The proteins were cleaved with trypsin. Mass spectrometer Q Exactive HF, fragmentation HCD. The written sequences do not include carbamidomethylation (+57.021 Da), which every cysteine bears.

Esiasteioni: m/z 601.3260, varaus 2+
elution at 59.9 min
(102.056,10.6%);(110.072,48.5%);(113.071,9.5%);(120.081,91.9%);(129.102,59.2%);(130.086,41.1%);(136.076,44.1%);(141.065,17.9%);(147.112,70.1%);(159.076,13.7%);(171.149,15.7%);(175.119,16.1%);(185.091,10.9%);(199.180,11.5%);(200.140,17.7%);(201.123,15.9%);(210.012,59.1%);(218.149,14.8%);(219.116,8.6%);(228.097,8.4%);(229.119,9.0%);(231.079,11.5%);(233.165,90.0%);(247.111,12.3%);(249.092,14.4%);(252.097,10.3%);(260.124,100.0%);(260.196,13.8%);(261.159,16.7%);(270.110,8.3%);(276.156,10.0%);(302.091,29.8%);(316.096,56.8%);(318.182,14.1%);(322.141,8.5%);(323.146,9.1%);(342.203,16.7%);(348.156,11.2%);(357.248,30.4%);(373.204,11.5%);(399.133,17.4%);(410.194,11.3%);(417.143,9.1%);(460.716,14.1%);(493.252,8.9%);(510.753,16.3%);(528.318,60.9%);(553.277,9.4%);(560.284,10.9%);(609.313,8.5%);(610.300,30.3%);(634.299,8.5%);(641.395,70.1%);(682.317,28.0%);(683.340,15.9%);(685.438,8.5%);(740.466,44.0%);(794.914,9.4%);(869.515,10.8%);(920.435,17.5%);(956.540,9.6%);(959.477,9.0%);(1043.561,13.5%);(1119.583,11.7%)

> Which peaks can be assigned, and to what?
147.112: y1; 641.395: y6; 528.318: y5; 129.102: y1-H2O; 740.466: y7; 130.086: y1-NH3; 357.248: y3; 141.065: b2-H2O; 342.203: internal EVL; 260.196: y2; 159.076: b2; 1043.561: y10; 869.515: y8; 102.056: immonium E; 956.540: y9; 228.097: b3-H2O

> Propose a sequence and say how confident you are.
GTSSEVLGNPLK
Confidence in the match: secure